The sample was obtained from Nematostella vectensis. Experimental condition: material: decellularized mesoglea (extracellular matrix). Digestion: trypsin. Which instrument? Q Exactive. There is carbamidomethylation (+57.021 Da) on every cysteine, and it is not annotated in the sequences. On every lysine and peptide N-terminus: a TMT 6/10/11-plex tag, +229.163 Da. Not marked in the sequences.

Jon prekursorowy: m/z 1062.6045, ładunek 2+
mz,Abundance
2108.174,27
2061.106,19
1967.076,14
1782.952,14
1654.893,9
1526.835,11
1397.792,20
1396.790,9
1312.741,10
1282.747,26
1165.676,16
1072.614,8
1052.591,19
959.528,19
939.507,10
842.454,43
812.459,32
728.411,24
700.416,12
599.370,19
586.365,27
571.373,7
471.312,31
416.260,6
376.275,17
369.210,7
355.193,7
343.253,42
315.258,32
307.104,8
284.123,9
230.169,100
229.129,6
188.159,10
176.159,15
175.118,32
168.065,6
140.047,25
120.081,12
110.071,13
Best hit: IQQENPLLFPEGIAVAR
Confidence in the match: near certain
Alternative assignments: none
Mods: only the fixed ones
Formula: C94[13C]4H159N24[15N]O27
Precursor mass error: +0.1 ppm
Matched intensity: 71%
Bonds covered: 12 of 16
Neutral mass: 2123.194 Da
Annotation:
120.08 immonium F
175.12 y1
229.13 y2-NH3
230.17 intact tag
284.12 int(PEG)
315.26 a1
343.25 b1
416.26 y4
471.31 b2
571.37 a3
586.37 y6
599.37 b3
700.42 a4
728.41 b4
812.46 y8
842.45 b5
939.51 b6
959.53 y9
1052.59 b7
1072.61 y10
1165.68 b8
1282.75 y12
1312.74 b9
1396.79 y13